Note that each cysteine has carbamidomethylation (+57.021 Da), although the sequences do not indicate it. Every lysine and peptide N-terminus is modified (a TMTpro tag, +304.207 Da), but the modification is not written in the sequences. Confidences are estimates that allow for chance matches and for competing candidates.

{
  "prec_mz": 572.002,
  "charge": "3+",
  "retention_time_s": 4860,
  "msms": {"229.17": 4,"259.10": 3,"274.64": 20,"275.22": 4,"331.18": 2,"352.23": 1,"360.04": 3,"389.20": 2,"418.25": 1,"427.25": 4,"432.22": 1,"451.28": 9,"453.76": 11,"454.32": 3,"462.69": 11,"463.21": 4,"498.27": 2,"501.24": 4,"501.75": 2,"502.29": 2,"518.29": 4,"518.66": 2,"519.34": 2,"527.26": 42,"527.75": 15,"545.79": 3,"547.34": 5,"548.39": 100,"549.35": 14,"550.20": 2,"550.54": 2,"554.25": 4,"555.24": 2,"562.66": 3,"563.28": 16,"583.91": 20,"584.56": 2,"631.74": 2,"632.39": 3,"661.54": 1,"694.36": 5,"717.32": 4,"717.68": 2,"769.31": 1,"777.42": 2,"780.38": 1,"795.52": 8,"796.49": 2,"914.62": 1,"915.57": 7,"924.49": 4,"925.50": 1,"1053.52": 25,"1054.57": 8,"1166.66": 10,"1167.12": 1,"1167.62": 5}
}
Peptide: IEFTEELPK (confidence 0.99)
PTMs: only the fixed ones
Molecular formula: C67[13C]14H130N12[15N]4O23
Share of listed intensity explained: 72%
Source protein: Acetyl-coenzyme A synthetase (KY5_6513, A0A291QII7)
Precursor neutral mass: 1712.984 Da
Stretches of unproven order: none
Labelled peaks: 274.64: y2^2 or b2^2, 418.25: b1, 451.28: y1, 453.76: b5-H2O^2, 462.69: b5^2, 518.29: b6-H2O^2, 527.26: b6^2, 547.34: b2, 548.39: y2, 549.35: y2 isotope, 583.91: b7^2, 632.39: b8^2, 694.36: b3, 795.52: b4, 796.49: b4 isotope, 924.49: b5, 925.50: b5 isotope, 1053.52: b6, 1054.57: b6 isotope, 1166.66: b7

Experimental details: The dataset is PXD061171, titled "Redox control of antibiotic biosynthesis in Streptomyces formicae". Taxon: Streptomyces formicae. Recorded for this sample: material: whole-cell biomass; medium: SFM agar; time: 5 days growth. Digestion of the proteins employed trypsin. Instrument used: Orbitrap Eclipse. Fragmentation used: CID. Fragment tolerance: 0.5 m/z.